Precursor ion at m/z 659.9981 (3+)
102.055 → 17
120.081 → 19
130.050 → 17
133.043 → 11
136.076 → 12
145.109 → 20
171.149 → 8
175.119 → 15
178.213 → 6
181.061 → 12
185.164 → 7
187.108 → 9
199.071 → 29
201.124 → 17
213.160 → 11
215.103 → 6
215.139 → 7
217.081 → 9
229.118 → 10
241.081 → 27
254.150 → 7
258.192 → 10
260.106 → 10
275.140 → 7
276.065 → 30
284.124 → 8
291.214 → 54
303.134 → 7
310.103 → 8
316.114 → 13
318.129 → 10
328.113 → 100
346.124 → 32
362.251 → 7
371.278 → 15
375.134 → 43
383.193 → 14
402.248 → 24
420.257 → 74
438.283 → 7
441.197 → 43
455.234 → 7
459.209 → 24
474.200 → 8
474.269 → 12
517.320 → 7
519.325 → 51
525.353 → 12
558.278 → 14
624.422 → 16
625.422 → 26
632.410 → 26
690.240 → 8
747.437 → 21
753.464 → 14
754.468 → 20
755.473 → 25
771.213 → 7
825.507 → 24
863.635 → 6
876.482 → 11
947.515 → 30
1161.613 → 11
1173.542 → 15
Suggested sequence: [Acetyl]-SESLVVC[Carbamidomethyl]DVAEDLVEK[iTRAQ4plex] (0.99)
Modifications: acetylation on the N-terminus, carbamidomethylation on C7 and an iTRAQ 4-plex tag on K16
Formula: C81[13C]3H140N19[15N]O32S
Precursor mass error: -0.5 ppm
Backbone bonds with an ion: 12 of 15
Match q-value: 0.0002
Source protein: Glia maturation factor beta (Gmfb, Q9CQI3)
Residues: 2-17
Order not fixed by the main ion series: E2-S3, V6-C7, D8-V9
Explained peaks: b3-H2O at 328.11 | y2 at 420.26 | y1 at 291.21 | y3 at 519.33 | b4-H2O at 441.20 | VC[Carbamidomethyl]D internal at 375.13 | b3 at 346.12 | y7 at 947.52 | C[Carbamidomethyl]D internal at 276.07 | ES-H2O internal at 199.07 | b2-H2O at 241.08 | y4 at 632.41 | b4 at 459.21 | y2-H2O at 402.25 | y5 at 747.44 | cleaved tag at 145.11 | SL internal at 201.12 | a1 at 102.06 | b1 at 130.05 | b5 at 558.28 | AED internal at 316.11 | y9 at 1161.61 | y6 at 876.48 | C(cam) immonium at 133.04 | LV internal at 213.16 | DL internal at 229.12 | VC[Carbamidomethyl] internal at 260.11 | a3 at 318.13 | ES internal at 217.08 | DV-CO internal at 187.11 | VVC[Carbamidomethyl]D internal at 474.20 | LV-CO internal at 185.16 | DV internal at 215.10

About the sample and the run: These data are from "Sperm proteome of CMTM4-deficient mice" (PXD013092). Sample species: Mus musculus. Recorded for this sample: material: sperm; itraq mix: Cmtm4 knockout and wild type. Digestion of the proteins employed trypsin. Which instrument? Q Exactive.